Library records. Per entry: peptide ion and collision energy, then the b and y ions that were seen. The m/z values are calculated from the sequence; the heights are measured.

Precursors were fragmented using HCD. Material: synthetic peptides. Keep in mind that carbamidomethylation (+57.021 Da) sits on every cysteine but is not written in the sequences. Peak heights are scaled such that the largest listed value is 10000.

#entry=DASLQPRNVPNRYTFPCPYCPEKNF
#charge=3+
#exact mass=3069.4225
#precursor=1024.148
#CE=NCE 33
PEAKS
(166.0863;958) <y1>;(187.0713;1842) <b2>;(274.1034;3682) <b3>;
(280.1292;3420) <y2>;(387.1874;1428) <b4>;(408.2242;9106) <y3>;
(537.2667;666) <y4>;(634.3195;7451) <y5>;(674.8577;1875) <b12^2+>;
(756.3893;529) <b13^2+>;(768.3999;512) <b7>;(794.3502;1888) <y6>;
(806.9131;2264) <b14^2+>;(880.4474;7212) <b15^2+>;(882.4428;1085) <b8>;
(928.9738;742) <b16^2+>;(981.5112;1592) <b9>;(1008.9891;10000) <b17^2+>;
(1045.4666;436) <y16^2+>;(1054.4662;1273) <y8>;(1057.5155;484) <b18^2+>;
(1139.0471;5415) <b19^2+>;(1219.0624;5591) <b20^2+>;(1332.1101;1990) <b22^2+>
$$$$

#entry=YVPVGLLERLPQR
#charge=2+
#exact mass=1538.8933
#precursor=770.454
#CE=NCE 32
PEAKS
(175.1190;1409) <y1>;(263.1390;952) <b2>;(400.2303;750) <y3>;
(513.3143;993) <y4>;(541.3275;227) <y9^2+>;(639.3881;10000) <y11^2+>;
(669.4155;393) <y5>;(688.9222;793) <y12^2+>;(1027.5935;206) <b9>;
(1081.6477;308) <y9>;(1277.7688;1003) <y11>;(1365.7889;1069) <b12>
$$$$

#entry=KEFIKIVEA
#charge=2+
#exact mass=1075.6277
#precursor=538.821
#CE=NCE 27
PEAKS
(219.0975;4491) <y2>;(258.1448;2014) <b2>;(318.1660;2554) <y3>;
(380.2418;514) <b6^2+>;(405.2133;1663) <b3>;(429.7760;2878) <b7^2+>;
(431.2500;827) <y4>;(494.2973;7307) <b8^2+>;(518.2973;6177) <b4>;
(559.3450;4005) <y5>;(646.3923;3241) <b5>;(672.4291;2496) <y6>;
(759.4763;5185) <b6>;(819.4974;10000) <y7>;(858.5447;9815) <b7>;
(948.5400;9444) <y8>;(987.5873;696) <b8>
$$$$

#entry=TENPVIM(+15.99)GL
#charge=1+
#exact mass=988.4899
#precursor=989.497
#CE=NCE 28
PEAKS
(231.0975;760) <b2>;(336.1588;1921) <y3>;(345.1405;2568) <b3>;
(442.1932;2179) <b4>;(449.2428;3777) <y4>;(541.2617;5537) <b5>;
(548.3112;164) <y5>;(645.3640;10000) <y6>;(654.3457;4126) <b6>;
(759.4069;1627) <y7>;(801.3811;2866) <b7>;(858.4026;765) <b8>
$$$$